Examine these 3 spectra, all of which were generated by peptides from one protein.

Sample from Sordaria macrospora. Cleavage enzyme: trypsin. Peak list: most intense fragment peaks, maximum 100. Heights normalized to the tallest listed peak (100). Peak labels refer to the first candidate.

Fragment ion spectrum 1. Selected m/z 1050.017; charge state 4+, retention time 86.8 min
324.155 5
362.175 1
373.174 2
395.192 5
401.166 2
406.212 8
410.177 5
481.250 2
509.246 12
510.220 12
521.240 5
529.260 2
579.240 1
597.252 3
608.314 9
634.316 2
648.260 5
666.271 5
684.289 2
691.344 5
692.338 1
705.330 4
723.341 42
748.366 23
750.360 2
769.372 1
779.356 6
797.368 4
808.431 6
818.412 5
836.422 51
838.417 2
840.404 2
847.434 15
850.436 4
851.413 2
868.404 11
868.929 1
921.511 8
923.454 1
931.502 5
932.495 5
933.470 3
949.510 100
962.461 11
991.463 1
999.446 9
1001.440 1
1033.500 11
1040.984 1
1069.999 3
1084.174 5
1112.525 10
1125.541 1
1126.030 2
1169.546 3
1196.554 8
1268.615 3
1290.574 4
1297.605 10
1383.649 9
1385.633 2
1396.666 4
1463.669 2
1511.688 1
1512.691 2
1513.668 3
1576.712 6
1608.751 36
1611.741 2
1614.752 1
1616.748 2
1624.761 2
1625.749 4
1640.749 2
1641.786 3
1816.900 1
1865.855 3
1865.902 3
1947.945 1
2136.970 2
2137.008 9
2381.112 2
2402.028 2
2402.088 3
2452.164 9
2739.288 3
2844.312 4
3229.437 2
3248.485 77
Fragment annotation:
406.212 y3
521.240 y4
634.316 y5
691.344 y6
748.366 y7
847.434 y8
962.461 y9
1033.500 y10
1196.554 y11
1297.605 y12
1396.666 y13
1511.688 y14
1608.751 y15
868.929 y16^2
1865.902 y17
2137.008 y20
1125.541 y21^2
2381.112 y22
2452.164 y23
2739.288 y26
1624.761 y31^2
410.177 b4
509.246 b5
608.314 b6
723.341 b7
362.175 b7^2
836.422 b8
949.510 b9
1816.900 b18
1947.945 b19
705.330 b7-H2O
818.412 b8-H2O
931.502 b9-H2O
1614.752 b16-H2O
481.250 a5
808.431 a8
921.511 a9
324.155 internal PPE
373.174 internal DEK
395.192 internal PPEA
401.166 internal GVDE
510.220 internal PPEAD
597.252 internal PPEADS
1512.691 y14 iso1
Proposed peptides: {"HSNAVVDILPPEADSSIAMLGVDEKPDVTYADVGGLDMQK": 0.99}

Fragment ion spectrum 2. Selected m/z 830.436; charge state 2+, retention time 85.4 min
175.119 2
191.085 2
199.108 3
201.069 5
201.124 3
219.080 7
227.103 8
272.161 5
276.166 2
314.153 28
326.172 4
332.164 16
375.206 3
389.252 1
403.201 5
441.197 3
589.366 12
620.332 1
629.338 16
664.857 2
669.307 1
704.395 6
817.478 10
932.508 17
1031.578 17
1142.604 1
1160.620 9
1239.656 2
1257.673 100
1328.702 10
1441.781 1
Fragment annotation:
175.119 y1
276.166 y2
389.252 y3
589.366 y5
704.395 y6
817.478 y7
932.508 y8
1031.578 y9
1160.620 y10
1257.673 y11
629.338 y11^2
1328.702 y12
664.857 y12^2
1441.781 y13
219.080 b2
332.164 b3
403.201 b4
1142.604 y10-H2O
1239.656 y11-H2O
620.332 y11-H2O^2
201.069 b2-H2O
314.153 b3-H2O
191.085 a2
375.206 a4
199.108 internal PE-CO
201.124 internal SL
227.103 internal PE
272.161 internal SLA
326.172 internal PEV
441.197 internal PEVD
669.307 internal PEVDLD
Proposed peptides: {"MSLAPEVDLDSLITR": 0.99}

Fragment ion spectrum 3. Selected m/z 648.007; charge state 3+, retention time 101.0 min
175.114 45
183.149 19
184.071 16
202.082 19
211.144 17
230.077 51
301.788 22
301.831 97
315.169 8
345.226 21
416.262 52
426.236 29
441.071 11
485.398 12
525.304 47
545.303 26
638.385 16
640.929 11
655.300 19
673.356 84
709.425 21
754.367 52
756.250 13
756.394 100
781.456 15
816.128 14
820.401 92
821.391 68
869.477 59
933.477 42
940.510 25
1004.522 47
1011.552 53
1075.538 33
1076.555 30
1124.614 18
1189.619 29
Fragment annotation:
345.226 y3
416.262 y4
545.303 y5
673.356 y6
820.401 y7
933.477 y8
1004.522 y9
1075.538 y10
230.077 b2
655.300 b7
754.367 b8
756.394 y7-CH4SO
869.477 y8-CH4SO
1011.552 y10-CH4SO
202.082 a2
183.149 internal PL-CO
211.144 internal PL
426.236 internal PLSGA
525.304 internal PLSGAV
Proposed peptides: {"NDPLSGAVIAAIM(ox)QEAGLR": 0.99}

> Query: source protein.
26S proteasome regulatory subunit 6B homolog (SMACR_03700, A0A8S9A389).

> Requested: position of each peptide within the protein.
HSNAVVDILPPEADSSIAMLGVDEKPDVTYADVGGLDMQK (135-174), MSLAPEVDLDSLITR (353-367), NDPLSGAVIAAIMQEAGLR (368-386).

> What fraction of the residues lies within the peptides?
Coverage: 74 of 421 residues, 18%.